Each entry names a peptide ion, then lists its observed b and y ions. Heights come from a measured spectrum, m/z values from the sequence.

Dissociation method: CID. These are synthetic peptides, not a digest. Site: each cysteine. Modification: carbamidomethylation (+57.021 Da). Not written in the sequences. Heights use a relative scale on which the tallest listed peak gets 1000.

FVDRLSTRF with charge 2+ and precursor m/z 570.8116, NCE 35
> {247.144, 20} b2
> {390.230, 230} y6++
> {423.235, 20} y3
> {447.743, 20} y7++
> {488.272, 180} b8++
> {497.277, 1000} y8++
> {510.267, 40} y4
> {518.272, 30} b4
> {623.351, 50} y5
> {631.356, 20} b5
> {718.388, 20} b6
> {819.436, 20} b7

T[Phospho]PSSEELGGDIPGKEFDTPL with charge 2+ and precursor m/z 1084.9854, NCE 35
> {330.202, 60} y3
> {366.106, 30} b3
> {445.229, 10} y4
> {453.138, 30} b4
> {582.181, 60} b5
> {592.298, 40} y5
> {616.314, 40} y11++
> {644.825, 210} y12++
> {673.335, 30} y13++
> {711.223, 80} b6
> {721.340, 30} y6
> {724.819, 50} b14++
> {729.877, 50} y14++
> {789.340, 100} b15++
> {794.399, 50} y15++
> {824.307, 70} b7
> {849.435, 90} y7
> {858.920, 50} y16++
> {862.874, 50} b16++
> {881.329, 50} b8
> {902.436, 100} y17++
> {906.457, 70} y8
> {920.388, 140} b17++
> {938.350, 90} b9
> {945.952, 110} y18++
> {970.912, 250} b18++
> {994.478, 90} y19++
> {1003.509, 1000} y9
> {1019.438, 120} b19++
> {1053.377, 210} b10
> {1116.594, 130} y10
> {1166.461, 170} b11
> {1231.620, 50} y11
> {1263.514, 30} b12
> {1288.642, 60} y12
> {1345.663, 110} y13
> {1448.630, 10} b14
> {1458.747, 120} y14
> {1577.673, 30} b15
> {1587.790, 20} y15
> {1716.833, 10} y16
> {1724.741, 40} b16
> {1803.865, 30} y17
> {1839.768, 50} b17
> {1940.816, 170} b18

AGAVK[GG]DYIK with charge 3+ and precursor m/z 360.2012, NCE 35
> {129.066, 130} b2
> {130.602, 40} y2++
> {147.113, 90} y1
> {200.103, 120} b3
> {212.134, 10} y3++
> {260.197, 80} y2
> {269.647, 10} y4++
> {271.158, 210} b5++
> {299.171, 110} b4
> {328.672, 70} b6++
> {390.716, 410} y5++
> {410.203, 20} b7++
> {423.260, 140} y3
> {440.250, 540} y6++
> {466.745, 90} b8++
> {475.769, 720} y7++
> {504.280, 1000} y8++
> {538.287, 250} y4
> {541.309, 10} b5
> {780.425, 50} y5
> {819.400, 20} b7

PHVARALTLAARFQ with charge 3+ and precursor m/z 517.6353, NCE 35
> {235.119, 340} b2
> {294.145, 20} y2
> {296.664, 10} y5++
> {316.685, 20} b6++
> {334.187, 30} b3
> {353.206, 20} y6++
> {373.227, 130} b7++
> {403.730, 10} y7++
> {423.751, 170} b8++
> {450.246, 30} y3
> {480.293, 170} b9++
> {521.283, 40} y4
> {551.330, 40} b11++
> {573.841, 20} y10++
> {592.320, 270} y5
> {609.359, 280} y11++
> {629.381, 20} b12++
> {632.363, 10} b6
> {658.893, 1000} y12++
> {702.915, 50} b13++
> {705.404, 90} y6
> {727.423, 210} y13++
> {745.447, 40} b7
> {806.452, 80} y7
> {846.494, 30} b8

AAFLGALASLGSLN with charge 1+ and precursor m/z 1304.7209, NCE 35
> {531.293, 67} b6
> {644.377, 178} b7
> {661.352, 44} y7
> {715.414, 333} b8
> {774.436, 67} y8
> {802.446, 222} b9
> {902.494, 67} y10
> {915.530, 311} b10
> {972.551, 733} b11
> {1015.578, 44} y11
> {1059.583, 467} b12
> {1162.647, 44} y12
> {1172.667, 1000} b13
> {1233.684, 133} y13

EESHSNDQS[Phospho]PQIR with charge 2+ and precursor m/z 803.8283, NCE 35
> {259.092, 10} b2
> {288.203, 50} y2
> {400.146, 20} b7++
> {416.262, 20} y3
> {464.176, 20} b8++
> {483.183, 50} b4
> {513.314, 1000} y4
> {570.215, 60} b5
> {631.270, 100} y10++
> {660.230, 30} b11++
> {674.786, 390} y11++
> {680.313, 120} y5
> {684.258, 70} b6
> {739.307, 150} y12++
> {808.371, 50} y6
> {923.398, 50} y7
> {927.344, 60} b8
> {1037.441, 100} y8
> {1094.342, 20} b9
> {1124.473, 170} y9
> {1319.454, 10} b11
> {1348.564, 20} y11
> {1432.538, 90} b12

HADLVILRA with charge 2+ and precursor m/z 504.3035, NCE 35
> {209.103, 410} b2
> {246.156, 30} y2
> {324.130, 120} b3
> {325.187, 20} b6++
> {359.240, 60} y3
> {381.729, 10} b7++
> {435.774, 50} y8++
> {437.214, 180} b4
> {459.780, 300} b8++
> {472.324, 260} y4
> {536.283, 140} b5
> {571.393, 280} y5
> {649.367, 80} b6
> {684.477, 350} y6
> {762.451, 40} b7
> {799.504, 1000} y7
> {870.541, 460} y8

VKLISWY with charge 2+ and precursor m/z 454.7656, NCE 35
> {182.081, 539} y1
> {227.673, 38} b4++
> {228.171, 385} b2
> {341.255, 308} b3
> {364.229, 96} b6++
> {368.160, 269} y2
> {541.371, 212} b5
> {568.277, 115} y4
> {681.361, 615} y5
> {727.450, 1000} b6
> {809.456, 115} y6

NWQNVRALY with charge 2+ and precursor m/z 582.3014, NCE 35
> {182.081, 60} y1
> {295.165, 50} y2
> {301.130, 120} b2
> {366.202, 30} y3
> {399.704, 40} b6++
> {429.188, 80} b3
> {432.240, 10} y7++
> {435.222, 530} b7++
> {491.764, 1000} b8++
> {522.303, 280} y4
> {525.280, 110} y8++
> {543.231, 40} b4
> {621.372, 80} y5
> {642.299, 160} b5
> {735.415, 230} y6
> {798.401, 120} b6
> {863.473, 390} y7
> {869.438, 200} b7
> {982.522, 210} b8

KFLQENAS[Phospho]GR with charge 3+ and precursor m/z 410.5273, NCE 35
> {175.119, 50} y1
> {200.073, 20} y3++
> {232.140, 100} y2
> {235.592, 130} y4++
> {259.160, 220} b4++
> {276.171, 90} b2
> {292.613, 180} y5++
> {323.682, 240} b5++
> {357.134, 160} y6++
> {380.703, 250} b6++
> {389.255, 320} b3
> {399.139, 1000} y3
> {416.222, 20} b7++
> {421.164, 120} y7++
> {470.176, 310} y4
> {477.706, 120} y8++
> {499.721, 80} b8++
> {517.313, 250} b4
> {528.232, 10} b9++
> {551.240, 40} y9++
> {584.219, 180} y5
> {646.356, 110} b5
> {713.261, 40} y6
> {760.399, 70} b6

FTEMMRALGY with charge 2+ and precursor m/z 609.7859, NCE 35
> {182.081, 80} y1
> {239.103, 500} y2
> {249.123, 160} b2
> {352.187, 70} y3
> {378.166, 100} b3
> {423.224, 60} y4
> {434.196, 30} b7++
> {485.728, 40} y8++
> {490.738, 150} b8++
> {509.206, 90} b4
> {519.249, 200} b9++
> {536.252, 60} y9++
> {579.325, 280} y5
> {640.247, 50} b5
> {710.365, 350} y6
> {796.348, 160} b6
> {841.406, 300} y7
> {867.385, 190} b7
> {970.448, 500} y8
> {980.469, 1000} b8
> {1037.491, 220} b9
> {1071.496, 40} y9

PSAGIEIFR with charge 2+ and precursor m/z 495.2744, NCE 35
> {175.119, 50} y1
> {185.092, 200} b2
> {256.129, 90} b3
> {313.151, 110} b4
> {322.187, 130} y2
> {339.203, 20} y5++
> {403.232, 30} y7++
> {426.235, 300} b5
> {435.271, 220} y3
> {446.748, 40} y8++
> {555.277, 100} b6
> {564.314, 740} y4
> {668.361, 60} b7
> {677.398, 200} y5
> {734.420, 590} y6
> {805.457, 1000} y7
> {815.430, 30} b8
> {892.489, 500} y8

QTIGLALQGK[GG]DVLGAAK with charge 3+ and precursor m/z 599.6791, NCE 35
> {218.150, 20} y2
> {230.114, 10} b2
> {289.187, 10} y3
> {346.208, 100} y4
> {458.267, 50} y8++
> {459.293, 100} y5
> {486.777, 270} y9++
> {550.807, 120} y10++
> {558.361, 60} y6
> {584.340, 10} b6
> {607.349, 130} y11++
> {642.867, 1000} y12++
> {673.388, 150} y7
> {697.424, 10} b7
> {699.409, 50} y13++
> {727.920, 470} y14++
> {784.462, 190} y15++
> {825.962, 50} b16++
> {834.986, 20} y16++
> {882.504, 10} b9
> {915.526, 30} y8
> {972.547, 110} y9
> {1100.606, 10} y10

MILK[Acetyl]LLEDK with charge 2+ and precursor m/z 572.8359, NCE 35
> {245.132, 220} b2
> {262.140, 190} y2
> {358.216, 120} b3
> {391.182, 370} y3
> {442.270, 20} b7++
> {450.774, 390} y7++
> {499.783, 30} b8++
> {504.266, 270} y4
> {507.316, 60} y8++
> {528.321, 320} b4
> {617.350, 340} y5
> {641.405, 210} b5
> {754.490, 350} b6
> {787.456, 300} y6
> {883.532, 200} b7
> {900.540, 1000} y7
> {998.559, 120} b8
> {1013.624, 60} y8